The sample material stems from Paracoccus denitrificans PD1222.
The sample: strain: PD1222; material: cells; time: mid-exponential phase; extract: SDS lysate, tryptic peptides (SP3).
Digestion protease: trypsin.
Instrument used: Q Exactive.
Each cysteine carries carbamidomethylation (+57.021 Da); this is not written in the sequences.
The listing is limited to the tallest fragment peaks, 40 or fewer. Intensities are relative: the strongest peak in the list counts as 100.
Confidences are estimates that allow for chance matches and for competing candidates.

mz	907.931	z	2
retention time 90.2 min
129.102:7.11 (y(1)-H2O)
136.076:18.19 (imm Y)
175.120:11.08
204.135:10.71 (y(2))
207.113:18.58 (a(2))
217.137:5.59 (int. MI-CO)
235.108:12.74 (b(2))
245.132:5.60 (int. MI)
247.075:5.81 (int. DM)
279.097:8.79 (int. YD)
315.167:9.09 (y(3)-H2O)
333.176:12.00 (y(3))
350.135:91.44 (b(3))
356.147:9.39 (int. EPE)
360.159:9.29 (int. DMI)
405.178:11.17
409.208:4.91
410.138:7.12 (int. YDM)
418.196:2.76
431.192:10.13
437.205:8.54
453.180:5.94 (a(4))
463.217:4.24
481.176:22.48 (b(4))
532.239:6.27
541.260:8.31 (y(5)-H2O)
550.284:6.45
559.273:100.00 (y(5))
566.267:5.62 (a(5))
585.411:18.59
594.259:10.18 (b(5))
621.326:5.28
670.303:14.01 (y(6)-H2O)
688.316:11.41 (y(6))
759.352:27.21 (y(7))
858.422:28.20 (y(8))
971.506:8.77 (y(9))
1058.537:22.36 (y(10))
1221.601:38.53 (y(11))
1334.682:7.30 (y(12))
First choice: AYDMIYSIVAEPEEGK 99%
Modified residues: none | Molecular formula: C81H123N17O28S | Monoisotopic mass: 1813.8444 Da | Cleavages seen: 12 of 15 | Species: Paracoccus denitrificans | Measured neutral mass: 1813.847 Da | Order not fixed by the main ion series: A1-Y2, P12-E13, G15-K16